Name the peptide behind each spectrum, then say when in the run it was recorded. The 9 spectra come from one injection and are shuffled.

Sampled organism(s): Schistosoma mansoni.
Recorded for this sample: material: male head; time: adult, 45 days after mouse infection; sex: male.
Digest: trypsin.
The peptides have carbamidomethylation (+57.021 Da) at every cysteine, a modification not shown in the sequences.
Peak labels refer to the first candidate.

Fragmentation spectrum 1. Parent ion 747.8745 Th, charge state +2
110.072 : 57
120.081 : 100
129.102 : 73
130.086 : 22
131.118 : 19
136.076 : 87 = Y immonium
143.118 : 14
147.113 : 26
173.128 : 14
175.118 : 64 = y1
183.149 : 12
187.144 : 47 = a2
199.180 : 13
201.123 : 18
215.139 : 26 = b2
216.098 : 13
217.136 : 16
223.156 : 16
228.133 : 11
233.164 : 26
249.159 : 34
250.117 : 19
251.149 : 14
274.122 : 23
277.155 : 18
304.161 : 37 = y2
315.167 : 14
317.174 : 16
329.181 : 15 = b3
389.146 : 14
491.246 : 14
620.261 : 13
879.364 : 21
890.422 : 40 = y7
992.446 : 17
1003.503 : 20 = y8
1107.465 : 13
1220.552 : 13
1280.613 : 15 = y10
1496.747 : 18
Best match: TLNYITQELDER [firm, 99%]
Recorded at 106.2 min

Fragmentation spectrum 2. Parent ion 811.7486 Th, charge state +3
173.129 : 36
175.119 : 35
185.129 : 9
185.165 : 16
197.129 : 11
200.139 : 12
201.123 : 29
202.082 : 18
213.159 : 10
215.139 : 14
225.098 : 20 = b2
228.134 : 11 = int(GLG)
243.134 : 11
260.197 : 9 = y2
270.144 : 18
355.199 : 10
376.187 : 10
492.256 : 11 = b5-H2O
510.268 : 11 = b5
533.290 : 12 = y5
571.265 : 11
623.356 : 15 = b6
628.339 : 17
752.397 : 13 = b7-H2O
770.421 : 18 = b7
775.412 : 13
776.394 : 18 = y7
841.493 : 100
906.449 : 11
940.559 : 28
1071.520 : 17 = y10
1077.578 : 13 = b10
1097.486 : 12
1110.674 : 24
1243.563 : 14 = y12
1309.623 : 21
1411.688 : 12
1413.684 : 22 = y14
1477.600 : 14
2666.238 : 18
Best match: HSATLIFLHGLGDTGHGWSDALK [firm, 99%]
Recorded at 132.5 min

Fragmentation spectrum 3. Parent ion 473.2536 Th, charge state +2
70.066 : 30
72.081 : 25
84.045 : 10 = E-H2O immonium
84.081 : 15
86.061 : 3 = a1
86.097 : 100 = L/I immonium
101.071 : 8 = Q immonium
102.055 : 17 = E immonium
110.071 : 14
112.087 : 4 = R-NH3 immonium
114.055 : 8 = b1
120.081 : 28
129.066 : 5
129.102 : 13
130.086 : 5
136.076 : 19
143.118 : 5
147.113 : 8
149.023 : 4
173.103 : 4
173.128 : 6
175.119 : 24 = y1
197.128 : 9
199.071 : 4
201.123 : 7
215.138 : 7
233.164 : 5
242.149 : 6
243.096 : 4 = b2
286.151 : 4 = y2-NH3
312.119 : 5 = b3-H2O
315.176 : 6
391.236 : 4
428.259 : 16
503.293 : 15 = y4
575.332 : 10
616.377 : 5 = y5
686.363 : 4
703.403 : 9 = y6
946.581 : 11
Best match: (ac)-AESLSLQR [firm, 99%]
Recorded at 72.2 min

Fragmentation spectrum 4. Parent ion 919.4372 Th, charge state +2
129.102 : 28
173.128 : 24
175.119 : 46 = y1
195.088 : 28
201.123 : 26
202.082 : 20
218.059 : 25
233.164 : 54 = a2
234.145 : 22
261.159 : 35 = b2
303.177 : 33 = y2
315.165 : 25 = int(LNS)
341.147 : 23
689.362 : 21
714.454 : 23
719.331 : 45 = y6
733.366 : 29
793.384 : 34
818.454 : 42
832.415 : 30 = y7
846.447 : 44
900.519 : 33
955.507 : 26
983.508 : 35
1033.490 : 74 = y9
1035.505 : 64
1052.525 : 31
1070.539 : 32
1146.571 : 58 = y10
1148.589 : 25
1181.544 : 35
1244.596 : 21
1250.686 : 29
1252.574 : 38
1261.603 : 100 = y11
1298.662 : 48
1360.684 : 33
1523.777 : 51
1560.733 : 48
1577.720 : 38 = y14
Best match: FLGCVDLNSLSAEEQR [firm, 99%]
Recorded at 128.5 min

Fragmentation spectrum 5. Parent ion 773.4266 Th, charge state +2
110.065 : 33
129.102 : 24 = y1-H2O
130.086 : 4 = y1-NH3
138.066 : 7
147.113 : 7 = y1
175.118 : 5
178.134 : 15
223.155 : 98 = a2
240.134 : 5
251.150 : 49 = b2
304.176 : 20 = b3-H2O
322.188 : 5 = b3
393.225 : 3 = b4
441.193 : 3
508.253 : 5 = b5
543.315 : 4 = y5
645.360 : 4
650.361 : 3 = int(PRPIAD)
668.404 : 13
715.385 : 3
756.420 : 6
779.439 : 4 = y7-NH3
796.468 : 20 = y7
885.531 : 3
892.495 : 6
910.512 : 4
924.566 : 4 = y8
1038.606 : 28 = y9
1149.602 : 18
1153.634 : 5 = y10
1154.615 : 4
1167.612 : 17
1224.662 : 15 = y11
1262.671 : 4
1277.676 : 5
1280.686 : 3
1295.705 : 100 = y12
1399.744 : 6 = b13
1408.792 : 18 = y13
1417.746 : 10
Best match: HIAADNKPRPIADK [firm, 99%]
Recorded at 14.9 min

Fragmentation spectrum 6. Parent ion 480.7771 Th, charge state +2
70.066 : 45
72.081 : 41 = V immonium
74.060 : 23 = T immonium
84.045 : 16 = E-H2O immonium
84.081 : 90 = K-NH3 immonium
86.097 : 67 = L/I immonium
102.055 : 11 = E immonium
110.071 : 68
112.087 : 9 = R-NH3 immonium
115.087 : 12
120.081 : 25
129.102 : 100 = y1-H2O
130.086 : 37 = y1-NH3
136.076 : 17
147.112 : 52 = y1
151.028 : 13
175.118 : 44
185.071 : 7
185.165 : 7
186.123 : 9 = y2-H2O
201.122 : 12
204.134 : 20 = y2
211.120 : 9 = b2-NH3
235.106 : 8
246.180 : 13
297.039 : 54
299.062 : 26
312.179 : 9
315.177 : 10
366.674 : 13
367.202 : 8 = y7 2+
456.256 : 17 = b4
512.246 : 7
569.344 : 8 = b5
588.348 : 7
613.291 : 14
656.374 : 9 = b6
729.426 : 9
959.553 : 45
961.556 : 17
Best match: ARVELSTGK [firm, 99%]
Recorded at 15.7 min

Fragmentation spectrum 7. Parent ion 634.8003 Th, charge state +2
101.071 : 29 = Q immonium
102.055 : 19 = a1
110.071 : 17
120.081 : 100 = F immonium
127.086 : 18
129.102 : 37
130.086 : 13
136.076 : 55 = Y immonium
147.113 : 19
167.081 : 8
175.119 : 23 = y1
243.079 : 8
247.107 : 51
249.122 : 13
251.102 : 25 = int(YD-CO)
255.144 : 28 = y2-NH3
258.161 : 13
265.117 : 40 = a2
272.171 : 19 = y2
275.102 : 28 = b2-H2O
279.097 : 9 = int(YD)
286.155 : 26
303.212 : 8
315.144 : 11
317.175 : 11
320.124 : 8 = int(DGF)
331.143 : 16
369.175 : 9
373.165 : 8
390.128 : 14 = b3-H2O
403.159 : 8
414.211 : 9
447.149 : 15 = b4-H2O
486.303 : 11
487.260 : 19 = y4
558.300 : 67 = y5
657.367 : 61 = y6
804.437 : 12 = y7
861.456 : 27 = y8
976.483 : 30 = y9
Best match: EYDGFVASQPR [firm, 99%]
Recorded at 58.2 min

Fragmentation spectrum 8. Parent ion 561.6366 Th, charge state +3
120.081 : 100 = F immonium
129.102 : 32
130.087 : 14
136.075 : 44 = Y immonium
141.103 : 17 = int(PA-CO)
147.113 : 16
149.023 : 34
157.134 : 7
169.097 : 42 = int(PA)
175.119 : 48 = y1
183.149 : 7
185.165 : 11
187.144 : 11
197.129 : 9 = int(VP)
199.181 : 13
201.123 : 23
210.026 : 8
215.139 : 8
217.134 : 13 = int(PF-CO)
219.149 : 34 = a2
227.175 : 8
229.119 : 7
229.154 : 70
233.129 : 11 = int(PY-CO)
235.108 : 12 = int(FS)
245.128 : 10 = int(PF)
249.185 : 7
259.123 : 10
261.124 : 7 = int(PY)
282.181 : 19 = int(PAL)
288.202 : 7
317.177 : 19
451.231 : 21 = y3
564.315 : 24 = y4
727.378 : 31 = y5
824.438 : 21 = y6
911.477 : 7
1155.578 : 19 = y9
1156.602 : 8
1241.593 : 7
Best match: FVPALPFSPYIFER [firm, 99%]
Recorded at 189.2 min

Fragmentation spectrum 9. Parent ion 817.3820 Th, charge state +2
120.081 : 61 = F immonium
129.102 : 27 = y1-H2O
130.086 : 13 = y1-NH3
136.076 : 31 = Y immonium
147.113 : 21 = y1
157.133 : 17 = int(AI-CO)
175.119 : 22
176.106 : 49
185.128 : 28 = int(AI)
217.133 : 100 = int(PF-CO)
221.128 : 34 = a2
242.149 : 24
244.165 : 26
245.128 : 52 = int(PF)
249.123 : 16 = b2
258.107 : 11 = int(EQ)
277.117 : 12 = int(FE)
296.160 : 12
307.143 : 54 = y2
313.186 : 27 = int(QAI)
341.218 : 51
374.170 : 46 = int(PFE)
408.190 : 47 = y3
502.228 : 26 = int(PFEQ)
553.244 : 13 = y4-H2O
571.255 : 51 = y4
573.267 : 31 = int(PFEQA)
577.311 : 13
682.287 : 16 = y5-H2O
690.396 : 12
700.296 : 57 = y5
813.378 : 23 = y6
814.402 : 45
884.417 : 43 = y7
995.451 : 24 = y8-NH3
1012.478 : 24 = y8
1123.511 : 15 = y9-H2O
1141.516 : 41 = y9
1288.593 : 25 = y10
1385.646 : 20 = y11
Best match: FTPFEQAIEYTCK [firm, 99%]
Recorded at 122.8 min